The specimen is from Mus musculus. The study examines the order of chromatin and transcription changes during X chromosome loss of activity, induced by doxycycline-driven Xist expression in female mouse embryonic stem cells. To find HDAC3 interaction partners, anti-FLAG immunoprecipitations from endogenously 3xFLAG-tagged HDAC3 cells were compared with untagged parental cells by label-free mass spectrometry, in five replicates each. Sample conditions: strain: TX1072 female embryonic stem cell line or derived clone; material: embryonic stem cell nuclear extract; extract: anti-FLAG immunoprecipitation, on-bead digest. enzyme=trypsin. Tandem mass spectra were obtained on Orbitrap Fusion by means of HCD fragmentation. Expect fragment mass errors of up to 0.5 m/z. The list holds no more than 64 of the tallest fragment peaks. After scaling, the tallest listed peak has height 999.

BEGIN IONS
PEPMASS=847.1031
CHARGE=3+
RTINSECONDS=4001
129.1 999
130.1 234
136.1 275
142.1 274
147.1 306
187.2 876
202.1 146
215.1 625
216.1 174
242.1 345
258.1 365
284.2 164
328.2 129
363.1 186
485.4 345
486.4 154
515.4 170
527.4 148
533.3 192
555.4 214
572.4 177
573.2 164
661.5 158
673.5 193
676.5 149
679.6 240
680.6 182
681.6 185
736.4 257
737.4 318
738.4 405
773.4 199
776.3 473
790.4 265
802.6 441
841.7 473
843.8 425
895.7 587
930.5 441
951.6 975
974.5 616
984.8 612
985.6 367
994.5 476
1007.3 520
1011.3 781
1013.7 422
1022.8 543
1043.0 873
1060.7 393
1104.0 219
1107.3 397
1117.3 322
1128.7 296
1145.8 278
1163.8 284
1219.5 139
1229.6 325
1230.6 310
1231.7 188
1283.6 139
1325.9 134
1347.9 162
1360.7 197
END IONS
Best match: DVLKVQEQELKYEFEQGLSEK, very high
Modified residues: none | Elemental formula: C113H179N27O39 | Calculated mass: 2538.2853 Da | Error: +0.8 ppm | Bonds covered: 12 of 20 | Taxon: Mus musculus | Measured neutral mass: 2538.287 Da
Peak assignments: 129.1 y1-H2O, 187.2 a2, 1043.0 y17++, 215.1 b2, 738.4 y18+++, 1229.6 y10, 737.4 b12++, 1230.6 y10 M+1, 147.1 y1, 136.1 Y immonium, 790.4 y7, 679.6 y11++, 555.4 b5, 773.4 y7-NH3, 533.3 y5, 363.1 y3, 515.4 y5-H2O, 661.5 y6, 527.4 a5, 328.2 b3